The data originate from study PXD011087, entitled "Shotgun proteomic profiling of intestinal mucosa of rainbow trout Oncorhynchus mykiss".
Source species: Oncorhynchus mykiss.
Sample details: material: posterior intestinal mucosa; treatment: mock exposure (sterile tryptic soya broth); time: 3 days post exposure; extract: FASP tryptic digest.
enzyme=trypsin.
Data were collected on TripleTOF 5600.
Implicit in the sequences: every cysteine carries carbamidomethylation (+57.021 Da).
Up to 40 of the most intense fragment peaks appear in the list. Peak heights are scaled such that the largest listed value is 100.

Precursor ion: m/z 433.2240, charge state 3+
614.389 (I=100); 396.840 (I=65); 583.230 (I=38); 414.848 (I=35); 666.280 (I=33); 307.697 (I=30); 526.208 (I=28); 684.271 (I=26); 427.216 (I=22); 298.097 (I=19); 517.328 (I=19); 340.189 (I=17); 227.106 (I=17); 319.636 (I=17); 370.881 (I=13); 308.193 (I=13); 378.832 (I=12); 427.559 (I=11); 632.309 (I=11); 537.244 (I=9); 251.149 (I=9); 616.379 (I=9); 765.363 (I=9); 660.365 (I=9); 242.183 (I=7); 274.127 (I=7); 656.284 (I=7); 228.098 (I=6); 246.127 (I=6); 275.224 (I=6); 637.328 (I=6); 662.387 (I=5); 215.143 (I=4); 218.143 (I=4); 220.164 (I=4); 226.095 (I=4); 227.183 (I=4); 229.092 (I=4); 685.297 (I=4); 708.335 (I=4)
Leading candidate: HCLDGTPELKK
Posterior probability: 99%
Modified residues: only the fixed ones
Molecular formula: C55H92N16O18S
Matched intensity: 44%
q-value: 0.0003
Protein match: Glutathione S-transferase omega (GSTO1, C1BFM5)
Protein positions: 190-200
Interpreted peaks:
614.389 (I=100) "y5+"; 396.840 (I=65) "?"; 583.230 (I=38) "b5+"; 414.848 (I=35) "?"; 666.280 (I=33) "?"; 307.697 (I=30) "y5++"; 526.208 (I=28) "b4+"; 684.271 (I=26) "b6+"; 427.216 (I=22) "p-H2O+++"; 298.097 (I=19) "b2+"; 517.328 (I=19) "?"; 340.189 (I=17) "int. PEL"; 227.106 (I=17) "?"; 319.636 (I=17) "?"; 370.881 (I=13) "?"; 308.193 (I=13) "?"; 378.832 (I=12) "?"; 427.559 (I=11) "?"; 632.309 (I=11) "?"; 537.244 (I=9) "?"; 251.149 (I=9) "?"; 616.379 (I=9) "?"; 765.363 (I=9) "?"; 660.365 (I=9) "?"; 242.183 (I=7) "?"; 274.127 (I=7) "?"; 656.284 (I=7) "a6+"; 228.098 (I=6) "?"; 246.127 (I=6) "?"; 275.224 (I=6) "?"; 637.328 (I=6) "?"; 662.387 (I=5) "?"; 215.143 (I=4) "?"; 218.143 (I=4) "?"; 220.164 (I=4) "?"; 226.095 (I=4) "?"; 227.183 (I=4) "?"; 229.092 (I=4) "?"; 685.297 (I=4) "?"; 708.335 (I=4) "?"